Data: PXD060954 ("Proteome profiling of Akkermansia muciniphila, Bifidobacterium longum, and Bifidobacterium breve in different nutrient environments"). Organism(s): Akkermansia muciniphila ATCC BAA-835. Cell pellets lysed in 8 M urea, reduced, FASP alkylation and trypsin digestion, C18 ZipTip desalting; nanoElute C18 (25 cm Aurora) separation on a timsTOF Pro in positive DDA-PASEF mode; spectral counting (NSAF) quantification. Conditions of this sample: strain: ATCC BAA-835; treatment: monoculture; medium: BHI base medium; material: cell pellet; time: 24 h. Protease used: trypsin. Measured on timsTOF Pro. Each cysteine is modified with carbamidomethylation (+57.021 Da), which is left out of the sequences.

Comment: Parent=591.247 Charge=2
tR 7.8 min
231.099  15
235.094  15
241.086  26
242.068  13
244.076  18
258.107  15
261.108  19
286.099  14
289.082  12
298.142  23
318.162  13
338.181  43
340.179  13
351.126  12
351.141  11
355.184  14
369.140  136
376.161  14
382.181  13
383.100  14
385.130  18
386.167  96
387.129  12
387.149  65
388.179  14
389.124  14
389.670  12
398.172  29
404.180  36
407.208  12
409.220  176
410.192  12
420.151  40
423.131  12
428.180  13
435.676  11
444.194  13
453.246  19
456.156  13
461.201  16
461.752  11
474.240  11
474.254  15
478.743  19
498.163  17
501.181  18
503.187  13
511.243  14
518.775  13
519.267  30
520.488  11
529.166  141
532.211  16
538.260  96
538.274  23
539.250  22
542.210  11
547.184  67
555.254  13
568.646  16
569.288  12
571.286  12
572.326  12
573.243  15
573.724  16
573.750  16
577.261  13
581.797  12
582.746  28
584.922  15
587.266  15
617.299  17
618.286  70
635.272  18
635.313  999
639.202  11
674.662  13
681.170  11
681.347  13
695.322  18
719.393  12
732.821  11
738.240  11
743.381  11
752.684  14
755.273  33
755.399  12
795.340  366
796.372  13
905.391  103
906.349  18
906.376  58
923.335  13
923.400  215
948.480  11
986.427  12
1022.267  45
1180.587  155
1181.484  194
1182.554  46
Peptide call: EEQCPEAYR
P(correct): 0.99
Modified residues: only the fixed ones; Chemical formula: C48H72N14O19S; Calculated monoisotopic mass: 1180.4819 Da; Matched intensity: 66%; Backbone bonds with an ion: 6 of 8; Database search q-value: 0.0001; Neutral mass: 1180.479 Da; Order taken from the database: Y8-R9
Marked peaks: 231.099 -> a2; 258.107 -> internal EQ; 318.162 -> y5++; 338.181 -> y2; 369.140 -> b3-H2O; 387.129 -> internal CPE; 387.149 -> b3; 398.172 -> y6++; 409.220 -> y3; 461.201 -> internal PEAY; 529.166 -> b4-H2O; 538.260 -> y4; 547.184 -> b4; 617.299 -> y5-H2O; 618.286 -> y5-NH3; 635.313 -> y5; 755.273 -> b6-H2O; 795.340 -> y6; 905.391 -> y7-H2O; 906.376 -> y7-NH3; 923.400 -> y7; 1181.484 -> parent